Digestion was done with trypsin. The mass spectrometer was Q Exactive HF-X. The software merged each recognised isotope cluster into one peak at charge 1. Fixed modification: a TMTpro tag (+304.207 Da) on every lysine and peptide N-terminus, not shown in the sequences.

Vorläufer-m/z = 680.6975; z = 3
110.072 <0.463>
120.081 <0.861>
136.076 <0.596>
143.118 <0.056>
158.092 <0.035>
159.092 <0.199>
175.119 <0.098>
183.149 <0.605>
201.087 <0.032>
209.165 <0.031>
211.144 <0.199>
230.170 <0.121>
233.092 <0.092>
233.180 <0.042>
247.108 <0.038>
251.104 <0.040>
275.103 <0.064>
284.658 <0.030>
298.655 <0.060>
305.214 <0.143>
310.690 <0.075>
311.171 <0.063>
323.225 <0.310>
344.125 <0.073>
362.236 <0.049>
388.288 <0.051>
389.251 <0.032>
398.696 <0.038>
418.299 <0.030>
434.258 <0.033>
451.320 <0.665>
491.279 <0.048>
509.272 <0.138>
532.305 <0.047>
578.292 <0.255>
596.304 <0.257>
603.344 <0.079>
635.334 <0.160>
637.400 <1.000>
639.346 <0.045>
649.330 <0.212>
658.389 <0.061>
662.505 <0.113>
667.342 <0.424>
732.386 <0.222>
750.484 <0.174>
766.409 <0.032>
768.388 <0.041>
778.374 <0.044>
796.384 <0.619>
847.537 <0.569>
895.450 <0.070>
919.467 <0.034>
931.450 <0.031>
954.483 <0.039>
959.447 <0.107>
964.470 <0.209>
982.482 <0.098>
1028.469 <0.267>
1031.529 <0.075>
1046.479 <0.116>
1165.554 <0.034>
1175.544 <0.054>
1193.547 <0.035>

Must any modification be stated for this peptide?
Yes. To be listed: oxidation on M2.

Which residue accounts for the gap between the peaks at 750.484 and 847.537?
The difference is 97.053, which corresponds to proline (P), residue mass 97.053.

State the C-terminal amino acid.
It is lysine (K).

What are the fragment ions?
{"451.320": "y1", "637.400": "y2", "750.484": "y3", "847.537": "y4", "766.409": "y10++", "362.236": "b1", "509.272": "b2", "596.304": "b3", "667.342": "b4", "796.384": "b5", "959.447": "b6", "1046.479": "b7", "1193.547": "b8", "310.690": "y2-NH3++", "532.305": "b3-CH4SO", "578.292": "b3-H2O", "603.344": "b4-CH4SO", "649.330": "b4-H2O", "732.386": "b5-CH4SO", "778.374": "b5-H2O", "895.450": "b6-CH4SO", "982.482": "b7-CH4SO", "1028.469": "b7-H2O", "1175.544": "b8-H2O", "639.346": "a4", "768.388": "a5", "931.450": "a6", "1165.554": "a8", "183.149": "int PI-CO", "201.087": "int AE", "211.144": "int PI", "233.092": "int YS-H2O", "251.104": "int YS", "120.081": "imm(F)", "136.076": "imm(Y)", "159.092": "imm(W)", "305.214": "whole tag"}

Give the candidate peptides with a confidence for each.
GM(ox)SAEYSFPIWK (0.99)